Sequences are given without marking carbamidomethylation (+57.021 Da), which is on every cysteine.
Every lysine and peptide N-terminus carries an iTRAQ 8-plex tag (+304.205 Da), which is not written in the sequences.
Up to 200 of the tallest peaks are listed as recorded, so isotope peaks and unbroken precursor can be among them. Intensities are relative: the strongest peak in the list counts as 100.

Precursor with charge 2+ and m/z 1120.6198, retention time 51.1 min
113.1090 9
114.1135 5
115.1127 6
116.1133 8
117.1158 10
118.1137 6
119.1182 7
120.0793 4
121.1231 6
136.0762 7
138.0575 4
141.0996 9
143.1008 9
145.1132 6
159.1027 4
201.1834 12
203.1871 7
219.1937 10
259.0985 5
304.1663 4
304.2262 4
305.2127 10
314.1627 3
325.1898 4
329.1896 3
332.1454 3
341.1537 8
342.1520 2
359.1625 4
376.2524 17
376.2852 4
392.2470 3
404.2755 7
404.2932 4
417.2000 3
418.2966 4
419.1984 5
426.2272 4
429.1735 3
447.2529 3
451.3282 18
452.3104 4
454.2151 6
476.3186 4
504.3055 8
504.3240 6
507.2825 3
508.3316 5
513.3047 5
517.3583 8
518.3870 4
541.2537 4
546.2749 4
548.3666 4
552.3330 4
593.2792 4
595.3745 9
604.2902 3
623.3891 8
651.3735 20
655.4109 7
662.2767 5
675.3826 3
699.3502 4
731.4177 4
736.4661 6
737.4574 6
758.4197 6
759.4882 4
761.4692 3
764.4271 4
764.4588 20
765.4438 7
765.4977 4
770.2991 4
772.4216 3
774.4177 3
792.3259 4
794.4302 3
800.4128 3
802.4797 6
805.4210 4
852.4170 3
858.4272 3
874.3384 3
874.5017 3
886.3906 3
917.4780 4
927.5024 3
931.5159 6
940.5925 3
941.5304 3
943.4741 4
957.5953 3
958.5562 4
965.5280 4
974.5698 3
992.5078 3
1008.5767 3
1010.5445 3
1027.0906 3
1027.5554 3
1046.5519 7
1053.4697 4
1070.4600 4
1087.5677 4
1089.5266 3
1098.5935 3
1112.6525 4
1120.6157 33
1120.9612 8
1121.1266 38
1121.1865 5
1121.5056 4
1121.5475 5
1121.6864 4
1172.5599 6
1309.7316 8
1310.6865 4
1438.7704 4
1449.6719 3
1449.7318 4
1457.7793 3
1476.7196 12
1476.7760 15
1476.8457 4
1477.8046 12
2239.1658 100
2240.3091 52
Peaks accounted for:
y1 451.3282
y2 508.3316
y3 655.4109
y4 802.4797
y5 931.5159
y6 1046.5519
y10 1476.7760
b1 376.2524
b2 504.3055
b3 651.3735
b4 764.4588
b9 1309.7316
b10 1438.7704
a2 476.3186
a3 623.3891
a4 736.4661
prec++ 1120.6157
imm. Y 136.0762
intact tag 305.2127
tag reporter 113.1090
tag reporter 114.1135
tag reporter 115.1127
tag reporter 116.1133
tag reporter 117.1158
tag reporter 118.1137
tag reporter 119.1182
prec++ M+1 1121.1266
Match: AQFLPLGYDEFFGK 99%
Intensity explained: 33% | Cleavages seen: 10 of 13 | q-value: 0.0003 | Measured neutral mass: 2239.225 Da | Order taken from the database: P5-Y8

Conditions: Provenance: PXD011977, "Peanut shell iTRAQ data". Sample from Arachis hypogaea. Conditions of this sample: run type: fraction series; material: shell; extract: high-pH reversed-phase peptide fraction; itraq channels: mixed treatment conditions. Proteolysis was carried out with trypsin. The mass spectrometer was TripleTOF 5600.